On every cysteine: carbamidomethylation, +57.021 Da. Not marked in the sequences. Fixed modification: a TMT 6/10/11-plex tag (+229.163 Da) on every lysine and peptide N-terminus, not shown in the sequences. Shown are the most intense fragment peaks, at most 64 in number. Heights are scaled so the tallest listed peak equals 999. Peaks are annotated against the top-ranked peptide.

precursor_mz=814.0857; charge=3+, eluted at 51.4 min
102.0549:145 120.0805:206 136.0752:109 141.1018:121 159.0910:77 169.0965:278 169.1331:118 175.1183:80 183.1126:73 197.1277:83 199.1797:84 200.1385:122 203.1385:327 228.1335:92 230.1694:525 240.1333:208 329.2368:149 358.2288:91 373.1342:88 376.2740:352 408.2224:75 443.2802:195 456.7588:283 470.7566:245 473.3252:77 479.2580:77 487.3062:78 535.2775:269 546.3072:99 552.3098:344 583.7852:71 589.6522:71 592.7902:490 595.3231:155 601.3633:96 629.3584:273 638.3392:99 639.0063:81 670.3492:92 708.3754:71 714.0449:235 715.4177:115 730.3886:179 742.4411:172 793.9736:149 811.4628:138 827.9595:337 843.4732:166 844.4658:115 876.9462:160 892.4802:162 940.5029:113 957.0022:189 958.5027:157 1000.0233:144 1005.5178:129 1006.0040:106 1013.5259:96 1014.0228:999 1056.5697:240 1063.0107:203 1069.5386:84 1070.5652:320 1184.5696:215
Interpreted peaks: {"203.1385": "y2", "329.2368": "b1", "443.2802": "b2", "629.3584": "b3", "742.4411": "b4", "876.9462": "b10++", "1063.0107": "b13++", "811.4628": "b5-H3PO4", "940.5029": "b6-H3PO4", "1069.5386": "b7-H3PO4", "1184.5696": "b8-H3PO4", "827.9595": "b10-H3PO4++", "892.4802": "b11-H3PO4++", "957.0022": "b12-H3PO4++", "1014.0228": "b13-H3PO4++", "1070.5652": "b14-H3PO4++", "601.3633": "a3", "373.1342": "int(EEN)", "715.4177": "int(EDLK)", "730.3886": "int(KEEN)", "102.0549": "imm E", "159.0910": "imm W", "230.1694": "cleaved tag"}
Peptide: VNWLS[Phospho]EEDLKEENIIA, very strong
Mods: phosphorylation on S5 | Chemical formula: C100[13C]8H173N22[15N]2O37P | Precursor mass error: +0.5 ppm | Matched intensity: 46% | Organism: Danio rerio | Measured neutral mass: 2439.235 Da | Order not shown by the fragments: S5-K10, E11-N13, I15-A16

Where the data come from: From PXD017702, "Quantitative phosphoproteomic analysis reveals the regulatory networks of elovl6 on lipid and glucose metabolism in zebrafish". The sample analysed here came from Danio rerio. Sample details: material: liver; extract: IMAC phosphopeptide enrichment; tmt mix: wild type and elovl6 knockout livers. Digested with trypsin. MS2 spectra: HCD, acquired on Q Exactive Plus.